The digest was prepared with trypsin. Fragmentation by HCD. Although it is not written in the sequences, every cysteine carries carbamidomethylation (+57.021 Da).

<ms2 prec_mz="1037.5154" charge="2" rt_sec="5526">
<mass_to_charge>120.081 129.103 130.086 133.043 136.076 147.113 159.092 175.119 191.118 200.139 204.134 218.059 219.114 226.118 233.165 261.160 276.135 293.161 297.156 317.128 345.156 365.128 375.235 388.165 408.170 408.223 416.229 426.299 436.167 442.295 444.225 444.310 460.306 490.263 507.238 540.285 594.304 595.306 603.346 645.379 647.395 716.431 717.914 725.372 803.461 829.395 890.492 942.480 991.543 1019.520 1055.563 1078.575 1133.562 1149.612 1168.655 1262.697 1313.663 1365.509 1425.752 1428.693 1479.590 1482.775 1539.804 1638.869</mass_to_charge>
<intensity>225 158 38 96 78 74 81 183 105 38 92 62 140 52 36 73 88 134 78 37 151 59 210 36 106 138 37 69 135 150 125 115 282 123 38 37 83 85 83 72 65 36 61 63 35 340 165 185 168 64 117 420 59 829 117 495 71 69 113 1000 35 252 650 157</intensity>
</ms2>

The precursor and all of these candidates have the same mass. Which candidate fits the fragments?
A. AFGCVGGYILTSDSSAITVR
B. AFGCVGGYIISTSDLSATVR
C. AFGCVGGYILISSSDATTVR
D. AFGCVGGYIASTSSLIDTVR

D.

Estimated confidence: confident
Peak annotations: 120.08 (immonium F), 133.04 (immonium C(cam)), 136.08 (immonium Y), 175.12 (y1), 191.12 (a2), 218.06 (internal GC), 219.11 (b2), 276.14 (b3), 317.13 (internal GCV), 365.13 (internal FGC), 375.24 (y3), 408.17 (a4), 436.17 (b4), 490.26 (y4), 603.35 (y5), 716.43 (y6), 803.46 (y7), 890.49 (y8), 991.54 (y9), 1078.58 (y10), 1149.61 (y11), 1262.70 (y12), 1425.75 (y13), 1482.78 (y14), 1539.80 (y15), 1638.87 (y16)